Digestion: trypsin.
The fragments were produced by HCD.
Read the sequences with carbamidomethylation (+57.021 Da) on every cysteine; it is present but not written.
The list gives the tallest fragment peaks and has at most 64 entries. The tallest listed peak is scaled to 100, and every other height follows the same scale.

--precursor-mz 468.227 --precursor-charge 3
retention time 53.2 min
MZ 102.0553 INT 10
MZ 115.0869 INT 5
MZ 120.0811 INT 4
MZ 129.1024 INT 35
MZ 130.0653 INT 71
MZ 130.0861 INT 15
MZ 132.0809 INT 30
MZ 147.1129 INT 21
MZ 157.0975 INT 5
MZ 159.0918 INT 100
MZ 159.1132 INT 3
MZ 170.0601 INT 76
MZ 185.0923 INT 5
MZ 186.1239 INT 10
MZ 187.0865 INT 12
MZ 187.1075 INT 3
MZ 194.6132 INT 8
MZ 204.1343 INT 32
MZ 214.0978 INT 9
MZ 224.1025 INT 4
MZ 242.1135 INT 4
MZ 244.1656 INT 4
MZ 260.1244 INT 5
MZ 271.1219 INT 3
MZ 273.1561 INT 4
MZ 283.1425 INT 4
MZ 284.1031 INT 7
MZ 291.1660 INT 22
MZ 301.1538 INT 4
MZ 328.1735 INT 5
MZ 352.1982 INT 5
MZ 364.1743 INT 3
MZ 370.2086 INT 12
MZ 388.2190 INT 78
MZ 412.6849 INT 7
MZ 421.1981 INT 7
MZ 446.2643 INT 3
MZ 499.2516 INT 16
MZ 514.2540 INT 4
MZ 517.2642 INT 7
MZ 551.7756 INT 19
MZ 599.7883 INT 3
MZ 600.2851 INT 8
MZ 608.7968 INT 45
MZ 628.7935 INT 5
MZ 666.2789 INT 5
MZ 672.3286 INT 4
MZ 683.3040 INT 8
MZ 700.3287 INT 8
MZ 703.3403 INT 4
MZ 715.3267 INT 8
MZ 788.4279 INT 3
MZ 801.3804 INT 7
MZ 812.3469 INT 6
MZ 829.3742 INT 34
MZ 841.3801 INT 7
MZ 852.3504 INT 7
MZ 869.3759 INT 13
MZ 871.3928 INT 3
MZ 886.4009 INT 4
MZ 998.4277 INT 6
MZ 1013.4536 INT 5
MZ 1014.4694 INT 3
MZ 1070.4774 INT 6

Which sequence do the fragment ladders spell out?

With m/z 468.227 and charge 3+, the precursor has a neutral mass of 1401.659 Da.

y ladder, starting at 19.018 for water plus a proton, read from the C-terminus:
y1 147.1129: +128.0951 = K
y2 204.1343: +57.0214 = G
y3 291.1660: +87.0317 = S
y4 388.2190: +97.0530 = P
y5 517.2642: +129.0452 = E
y6 703.3403: +186.0761 = W
Final y -> MH+: 699.33 = an unassigned stretch

b series, read from the N-terminus, beginning at a proton (1.007):
b(n) 514.2540: +513.2467 = an unassigned stretch
b(n) 700.3287: +186.0747 = W

Combined: {513.2467}WWEPSGK. These steps give only the mass of each gap.

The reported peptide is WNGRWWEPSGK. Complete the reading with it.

Gap 513.2467 -> WNGR (513.245)
Its calculated mass is 1401.658 Da, and the precursor gives 1401.659.

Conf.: secure
Peak annotations: Imm-E at 102.0553, y1-H2O at 129.1024, y1-NH3 at 130.0861, y1 at 147.1129, internal-PS-CO at 157.0975, Imm-W at 159.0918, internal-PS at 185.0923, y2-H2O at 186.1239, y2-NH3 at 187.1075, y4++ at 194.6132, y2 at 204.1343, internal-PSG-H2O at 224.1025, internal-PSG at 242.1135, y3-H2O at 273.1561, b2-NH3 at 284.1031, y3 at 291.1660, internal-NGR at 328.1735, y4-H2O at 370.2086, y4 at 388.2190, y5-H2O at 499.2516, b4 at 514.2540, y5 at 517.2642, y9++ at 551.7756, y10-H2O++ at 599.7883, y10-NH3++ at 600.2851, y10++ at 608.7968, b5-NH3 at 683.3040, b5 at 700.3287, y6 at 703.3403, b6-NH3 at 869.3759, b7-NH3 at 998.4277